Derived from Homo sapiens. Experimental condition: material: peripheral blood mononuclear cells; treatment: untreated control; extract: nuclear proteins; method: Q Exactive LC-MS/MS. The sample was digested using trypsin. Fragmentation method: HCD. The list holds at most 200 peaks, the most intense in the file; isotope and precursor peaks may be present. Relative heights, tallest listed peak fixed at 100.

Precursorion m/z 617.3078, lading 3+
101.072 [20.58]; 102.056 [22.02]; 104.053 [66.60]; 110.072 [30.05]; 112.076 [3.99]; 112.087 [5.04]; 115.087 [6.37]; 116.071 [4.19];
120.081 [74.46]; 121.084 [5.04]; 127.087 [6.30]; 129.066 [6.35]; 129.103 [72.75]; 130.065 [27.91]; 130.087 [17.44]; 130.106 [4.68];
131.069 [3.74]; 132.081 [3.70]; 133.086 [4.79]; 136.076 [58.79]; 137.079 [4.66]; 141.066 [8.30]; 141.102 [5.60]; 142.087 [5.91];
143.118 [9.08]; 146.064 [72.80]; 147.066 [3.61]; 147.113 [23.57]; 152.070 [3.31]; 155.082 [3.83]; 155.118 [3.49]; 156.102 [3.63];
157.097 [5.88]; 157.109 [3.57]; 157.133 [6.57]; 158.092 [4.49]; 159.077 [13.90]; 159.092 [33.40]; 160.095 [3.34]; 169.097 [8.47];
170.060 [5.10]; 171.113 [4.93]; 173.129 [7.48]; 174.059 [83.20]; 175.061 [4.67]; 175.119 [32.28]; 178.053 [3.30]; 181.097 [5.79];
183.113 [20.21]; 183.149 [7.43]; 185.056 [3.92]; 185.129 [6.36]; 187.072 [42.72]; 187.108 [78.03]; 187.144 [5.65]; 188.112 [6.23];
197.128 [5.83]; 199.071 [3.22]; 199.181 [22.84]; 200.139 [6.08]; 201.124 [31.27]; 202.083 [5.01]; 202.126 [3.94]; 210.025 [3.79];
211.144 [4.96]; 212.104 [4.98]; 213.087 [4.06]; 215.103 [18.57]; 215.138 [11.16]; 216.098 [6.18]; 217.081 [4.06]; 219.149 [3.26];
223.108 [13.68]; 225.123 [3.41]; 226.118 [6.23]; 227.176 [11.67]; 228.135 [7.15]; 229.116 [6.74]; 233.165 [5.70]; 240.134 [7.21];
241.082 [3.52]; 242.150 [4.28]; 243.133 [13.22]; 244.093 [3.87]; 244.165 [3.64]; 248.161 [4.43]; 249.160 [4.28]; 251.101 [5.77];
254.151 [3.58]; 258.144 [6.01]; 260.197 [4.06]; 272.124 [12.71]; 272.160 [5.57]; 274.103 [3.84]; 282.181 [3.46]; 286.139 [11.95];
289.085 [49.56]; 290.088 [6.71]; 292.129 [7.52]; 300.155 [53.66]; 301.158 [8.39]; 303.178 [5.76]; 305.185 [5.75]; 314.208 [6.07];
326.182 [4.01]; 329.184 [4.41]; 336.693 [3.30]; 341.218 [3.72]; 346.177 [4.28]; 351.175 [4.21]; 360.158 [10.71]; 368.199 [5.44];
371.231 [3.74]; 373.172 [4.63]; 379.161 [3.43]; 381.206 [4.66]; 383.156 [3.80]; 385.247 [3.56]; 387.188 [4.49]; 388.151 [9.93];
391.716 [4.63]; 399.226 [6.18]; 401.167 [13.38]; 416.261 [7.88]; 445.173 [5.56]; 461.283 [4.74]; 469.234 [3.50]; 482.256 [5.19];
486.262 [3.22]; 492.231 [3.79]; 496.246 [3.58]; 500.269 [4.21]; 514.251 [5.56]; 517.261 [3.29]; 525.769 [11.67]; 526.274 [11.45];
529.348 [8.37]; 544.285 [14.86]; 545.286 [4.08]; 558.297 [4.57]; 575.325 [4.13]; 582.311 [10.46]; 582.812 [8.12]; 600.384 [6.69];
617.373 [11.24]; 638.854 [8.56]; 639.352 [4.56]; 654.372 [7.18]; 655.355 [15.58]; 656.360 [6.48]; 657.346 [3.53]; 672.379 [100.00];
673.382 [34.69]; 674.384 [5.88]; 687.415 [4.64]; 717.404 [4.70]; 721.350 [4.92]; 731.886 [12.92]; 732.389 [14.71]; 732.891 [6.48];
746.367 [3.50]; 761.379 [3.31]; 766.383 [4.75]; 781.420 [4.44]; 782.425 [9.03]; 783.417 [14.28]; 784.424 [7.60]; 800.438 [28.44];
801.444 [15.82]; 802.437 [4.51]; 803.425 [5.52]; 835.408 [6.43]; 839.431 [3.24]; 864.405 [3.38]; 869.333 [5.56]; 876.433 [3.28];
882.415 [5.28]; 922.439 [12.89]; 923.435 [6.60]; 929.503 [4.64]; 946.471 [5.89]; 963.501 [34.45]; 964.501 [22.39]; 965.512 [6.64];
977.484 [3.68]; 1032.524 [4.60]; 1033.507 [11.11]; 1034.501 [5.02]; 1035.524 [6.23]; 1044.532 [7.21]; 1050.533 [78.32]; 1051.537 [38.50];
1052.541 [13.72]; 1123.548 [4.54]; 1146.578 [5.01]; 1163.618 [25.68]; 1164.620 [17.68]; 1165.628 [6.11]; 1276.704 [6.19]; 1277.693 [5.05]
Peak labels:
147.11  y1
248.16  y2
305.19  y3
461.28  y4
575.33  y5
672.38  y6
336.69  y6^2
800.44  y7
963.50  y8
482.26  y8^2
1050.53  y9
525.77  y9^2
1163.62  y10
582.31  y10^2
1276.70  y11
638.85  y11^2
731.89  y13^2
781.42  y14^2
174.06  b1
289.09  b2
388.15  b3
445.17  b4
129.10  y1-H2O
130.09  y1-NH3
116.07  y2-NH3^2
558.30  y5-NH3
654.37  y6-H2O
655.36  y6-NH3
782.43  y7-H2O
783.42  y7-NH3
391.72  y7-H2O^2
946.47  y8-NH3
1032.52  y9-H2O
1033.51  y9-NH3
517.26  y9-NH3^2
146.06  a1
360.16  a3
141.07  internal GT-H2O
157.10  internal VG
159.08  internal GT
173.13  internal LS-CO
183.11  internal LS-H2O
187.07  internal GE
187.11  internal DV-CO
199.18  internal LL-CO
201.12  internal LS
212.10  internal PN
215.10  internal DV
215.14  internal EL-CO
223.11  internal SY-CO
225.12  internal EL-H2O
226.12  internal QP
227.18  internal LL
243.13  internal EL
251.10  internal SY
272.12  internal DVG
286.14  internal VGE
292.13  internal YQ
300.16  internal GEL
314.21  internal LLS
379.16  internal SYQ
399.23  internal VGEL
401.17  internal DVGE
526.27  internal PNRGT
101.07  imm(Q)
102.06  imm(E)
104.05  imm(M)
112.09  imm(R-NH3)
136.08  imm(Y)
130.11  y1-H2O isotope
137.08  imm(Y) isotope
147.07  a1 isotope
175.06  b1 isotope
188.11  internal DV-CO isotope
202.13  internal LS isotope
290.09  b2 isotope
301.16  internal GEL isotope
582.81  y10^2 isotope
639.35  y11^2 isotope
656.36  y6-NH3 isotope
673.38  y6 isotope
674.38  y6 2nd isotope
732.39  y13^2 isotope
732.89  y13^2 2nd isotope
784.42  y7-NH3 isotope
801.44  y7 isotope
964.50  y8 isotope
965.51  y8 2nd isotope
1034.50  y9-NH3 isotope
1051.54  y9 isotope
1052.54  y9 2nd isotope
1164.62  y10 isotope
1165.63  y10 2nd isotope
Proposed sequence: (+42.01)-MDVGELLSYQPNRGTK
Confidence: 99%
Modifications: acetylation on the N-terminus
Formula: C79H128N22O27S
Theoretical neutral mass: 1848.9040 Da
Share of listed intensity explained: 70%
Cleavages seen: 15 of 15
Protein match: Beta-catenin-like protein 1 (CTNNBL1, Q8WYA6)
Organism: Homo sapiens
Order taken from the database: none